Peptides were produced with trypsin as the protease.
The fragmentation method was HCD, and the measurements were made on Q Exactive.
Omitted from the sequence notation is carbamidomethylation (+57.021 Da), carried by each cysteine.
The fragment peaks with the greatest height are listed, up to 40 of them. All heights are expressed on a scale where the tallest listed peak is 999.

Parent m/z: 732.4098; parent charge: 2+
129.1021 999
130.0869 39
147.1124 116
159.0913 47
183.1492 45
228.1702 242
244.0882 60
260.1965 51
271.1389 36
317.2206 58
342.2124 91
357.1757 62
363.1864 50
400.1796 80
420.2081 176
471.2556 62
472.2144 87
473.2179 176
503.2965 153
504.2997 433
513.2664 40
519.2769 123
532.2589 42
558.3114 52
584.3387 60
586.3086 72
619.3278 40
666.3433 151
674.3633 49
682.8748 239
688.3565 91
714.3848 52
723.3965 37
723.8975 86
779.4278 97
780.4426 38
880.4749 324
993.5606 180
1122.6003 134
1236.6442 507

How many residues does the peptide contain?
Peptide length = 13 residues.

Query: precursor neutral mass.
M = (m/z − 1.00728) × 2 = 1462.805 Da.

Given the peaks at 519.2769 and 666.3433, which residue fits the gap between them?
The distance between the peaks is 147.0664, which fits the residue mass of phenylalanine (F), 147.0684.

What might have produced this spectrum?
VKNEITLFVGSEK
Match probability: 99%
Alternative assignments: -

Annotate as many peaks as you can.
129.1021 y(1)-H2O, 1236.6442 y(11), 880.4749 y(8), 228.1702 b(2), 682.8748 y(12)++, 993.5606 y(9), 420.2081 y(4), 666.3433 y(6), 1122.6003 y(10), 519.2769 y(5), 147.1124 y(1), 779.4278 y(7), 342.2124 b(3), 723.8975 precursor-NH3++, 357.1757 internal NEI, 471.2556 b(4), 584.3387 b(5), 363.1864 y(3), 674.3633 y(12)-NH3++, 130.0869 y(1)-NH3, 723.3965 precursor-H2O++

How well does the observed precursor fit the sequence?
The m/z should be 732.4088 in theory, so the error is +1.3 ppm.

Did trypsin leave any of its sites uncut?
1 left uncut: after K2.

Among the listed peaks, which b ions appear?
b2, b3, b4 and b5.